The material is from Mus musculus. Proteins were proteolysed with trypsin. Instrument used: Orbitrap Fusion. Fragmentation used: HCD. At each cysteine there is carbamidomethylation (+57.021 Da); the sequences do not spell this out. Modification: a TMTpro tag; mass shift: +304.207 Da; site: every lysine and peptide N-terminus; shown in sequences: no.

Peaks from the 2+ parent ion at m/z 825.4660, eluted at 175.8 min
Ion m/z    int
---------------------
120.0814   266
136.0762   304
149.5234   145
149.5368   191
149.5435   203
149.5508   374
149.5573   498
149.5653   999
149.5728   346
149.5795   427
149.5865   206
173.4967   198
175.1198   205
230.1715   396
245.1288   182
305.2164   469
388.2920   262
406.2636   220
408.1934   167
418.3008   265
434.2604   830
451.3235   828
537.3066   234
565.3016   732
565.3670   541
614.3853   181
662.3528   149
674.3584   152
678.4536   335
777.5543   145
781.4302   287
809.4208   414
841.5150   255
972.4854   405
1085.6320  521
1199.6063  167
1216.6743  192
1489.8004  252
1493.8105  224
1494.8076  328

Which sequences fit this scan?
EMPFYINK
Confidence: very strong, 99%
Alternatives: none found

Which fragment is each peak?
y1 = 451.3235 | y2 = 565.3670 | y3 = 678.4536 | y4 = 841.5150 | y6 = 1085.6320 | y7 = 1216.6743 | b1 = 434.2604 | b2 = 565.3016 | b3 = 662.3528 | b4 = 809.4208 | b5 = 972.4854 | b7 = 1199.6063 | a1 = 406.2636 | a2 = 537.3066 | a4 = 781.4302 | int(PF) = 245.1288 | int(PFY) = 408.1934 | F immonium = 120.0814 | Y immonium = 136.0762 | cleaved tag = 305.2164

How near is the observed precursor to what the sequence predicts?
A theoretical m/z of 825.4645 puts the error at +1.8 ppm.

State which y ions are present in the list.
y1, y2, y3, y4, y6 and y7.

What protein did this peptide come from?
R86 (Serpinb9b, Q9DAV6), residues 182 to 189.